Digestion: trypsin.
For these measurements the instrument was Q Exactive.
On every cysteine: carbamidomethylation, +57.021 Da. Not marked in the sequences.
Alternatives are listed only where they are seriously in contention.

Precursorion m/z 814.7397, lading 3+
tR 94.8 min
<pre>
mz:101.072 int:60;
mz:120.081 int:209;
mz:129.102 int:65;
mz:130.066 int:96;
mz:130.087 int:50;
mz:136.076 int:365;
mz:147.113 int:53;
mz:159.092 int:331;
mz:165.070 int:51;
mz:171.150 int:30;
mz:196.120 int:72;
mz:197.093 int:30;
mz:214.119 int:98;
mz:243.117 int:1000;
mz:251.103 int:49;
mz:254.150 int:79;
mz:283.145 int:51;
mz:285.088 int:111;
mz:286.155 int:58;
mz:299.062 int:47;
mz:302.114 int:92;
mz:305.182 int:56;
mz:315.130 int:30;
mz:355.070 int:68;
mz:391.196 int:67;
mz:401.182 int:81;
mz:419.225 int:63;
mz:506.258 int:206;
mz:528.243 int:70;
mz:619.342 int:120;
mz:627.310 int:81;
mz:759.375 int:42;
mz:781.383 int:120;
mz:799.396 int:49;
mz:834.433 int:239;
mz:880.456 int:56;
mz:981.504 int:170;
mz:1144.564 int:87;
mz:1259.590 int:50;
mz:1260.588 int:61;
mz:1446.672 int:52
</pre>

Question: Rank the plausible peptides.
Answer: VNADQVATVVWDYFSQLSNSAK
Estimated probability: 0.99
Runners-up: none found

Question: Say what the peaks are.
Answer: Imm-Q at 101.072, Imm-F at 120.081, y(1)-18 at 129.102, y(1)-17 at 130.087, Imm-Y at 136.076, y(1) at 147.113, Imm-W at 159.092, b(2)-17 at 197.093, b(2) at 214.119, int. VW at 286.155, int. WD at 302.114, y(3) at 305.182, int. ADQ at 315.130, int. VWD at 401.182, y(4) at 419.225, y(5) at 506.258, b(5) at 528.243, y(6) at 619.342, b(6) at 627.310, b(8)-18 at 781.383, b(8) at 799.396, y(8) at 834.433, b(9)-18 at 880.456, y(9) at 981.504, y(10) at 1144.564, y(11) at 1259.590, y(11) M+1 at 1260.588

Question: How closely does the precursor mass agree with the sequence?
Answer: Computed m/z 814.7360, giving +4.5 ppm error.